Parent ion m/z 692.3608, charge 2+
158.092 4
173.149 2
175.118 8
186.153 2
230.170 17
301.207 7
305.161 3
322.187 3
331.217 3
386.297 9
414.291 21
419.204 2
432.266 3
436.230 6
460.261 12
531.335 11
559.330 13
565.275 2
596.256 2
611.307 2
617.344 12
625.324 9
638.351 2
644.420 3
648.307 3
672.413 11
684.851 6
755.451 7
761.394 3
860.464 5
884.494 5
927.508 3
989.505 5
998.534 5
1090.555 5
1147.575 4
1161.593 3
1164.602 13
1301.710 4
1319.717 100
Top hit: (+229.16)-TEVLM(+15.99)ENFR (prob. 0.99)
Formula: C57[13C]4H99N14[15N]O19S | Mass error: +0.3 ppm | Explained intensity: 39% | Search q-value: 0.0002 | Measured neutral mass: 1382.707 Da | Order taken from the database: none
Ion assignments: y1-NH3 at 158.092 | y1 at 175.118 | tag ion at 230.170 | y2-NH3 at 305.161 | y2 at 322.187 | b1 at 331.217 | y3-NH3 at 419.204 | a2 at 432.266 | y3 at 436.230 | b2 at 460.261 | a3 at 531.335 | b3 at 559.330 | y4 at 565.275 | a4 at 644.420 | y5-CH4SO at 648.307 | b4 at 672.413 | b5-CH4SO at 755.451 | y6-CH4SO at 761.394 | y7-CH4SO at 860.464 | b6-CH4SO at 884.494 | y8-CH4SO at 989.505 | b7-CH4SO at 998.534

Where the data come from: Material from Canis lupus familiaris was analysed. Sample conditions: strain: MDCK-II. Proteins were cut into peptides with trypsin. The mass spectrometer used for acquisition was Orbitrap Fusion Lumos.